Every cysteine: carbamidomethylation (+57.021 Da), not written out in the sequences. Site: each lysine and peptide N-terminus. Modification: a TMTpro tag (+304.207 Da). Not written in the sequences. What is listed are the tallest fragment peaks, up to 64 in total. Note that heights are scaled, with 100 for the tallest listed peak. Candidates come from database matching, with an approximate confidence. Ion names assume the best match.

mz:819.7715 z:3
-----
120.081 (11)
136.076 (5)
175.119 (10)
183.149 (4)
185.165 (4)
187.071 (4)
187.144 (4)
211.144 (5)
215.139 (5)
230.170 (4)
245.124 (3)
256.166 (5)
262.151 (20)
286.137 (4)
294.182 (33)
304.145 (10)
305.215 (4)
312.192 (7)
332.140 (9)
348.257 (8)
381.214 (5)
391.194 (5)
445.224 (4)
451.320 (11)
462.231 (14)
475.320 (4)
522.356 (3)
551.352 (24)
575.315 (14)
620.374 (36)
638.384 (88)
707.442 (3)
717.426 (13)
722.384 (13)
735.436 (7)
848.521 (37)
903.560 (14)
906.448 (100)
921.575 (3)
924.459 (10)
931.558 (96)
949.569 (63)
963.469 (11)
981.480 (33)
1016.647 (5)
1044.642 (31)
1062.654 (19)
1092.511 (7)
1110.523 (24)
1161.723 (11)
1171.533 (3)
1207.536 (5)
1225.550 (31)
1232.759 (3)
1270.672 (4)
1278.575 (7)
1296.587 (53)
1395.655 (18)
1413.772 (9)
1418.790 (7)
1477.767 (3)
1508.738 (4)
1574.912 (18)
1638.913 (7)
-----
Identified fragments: 175.12 -> y1; 262.15 -> y2; 391.19 -> y3; 462.23 -> y4; 575.32 -> y5; 722.38 -> y6; 924.46 -> y7; 981.48 -> y8; 1110.52 -> y9; 1225.55 -> y10; 1296.59 -> y11; 1395.66 -> y12; 1508.74 -> y13; 551.35 -> b2; 638.38 -> b3; 735.44 -> b4; 848.52 -> b5; 949.57 -> b6; 1062.65 -> b7; 1161.72 -> b8; 1232.76 -> b9; 245.12 -> y2-NH3; 906.45 -> y7-H2O; 963.47 -> y8-H2O; 1092.51 -> y9-H2O; 1207.54 -> y10-H2O; 1278.58 -> y11-H2O; 620.37 -> b3-H2O; 717.43 -> b4-H2O; 931.56 -> b6-H2O; 1044.64 -> b7-H2O; 707.44 -> a4; 921.58 -> a6; 183.15 -> PL-CO internal; 187.07 -> AD internal; 187.14 -> LT-CO internal; 211.14 -> PL internal; 215.14 -> LT internal; 286.14 -> VAD internal; 294.18 -> PLT-H2O internal; 312.19 -> PLT internal; 120.08 -> F immonium; 305.22 -> cleaved tag
Peptide: FVSPLTLVADEGW(ox)FIAESR - good, 90%
Elemental formula: C108[13C]7H174N24[15N]2O33
Explained intensity: 87%
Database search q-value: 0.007
Observed mass: 2456.293 Da
Residues whose order the peaks leave open: F1-V2

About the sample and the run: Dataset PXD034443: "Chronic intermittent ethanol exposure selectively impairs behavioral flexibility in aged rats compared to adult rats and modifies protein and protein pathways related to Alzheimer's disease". The sample originates from Rattus norvegicus. The peptides result from digestion with trypsin. The instrument used was Q Exactive HF.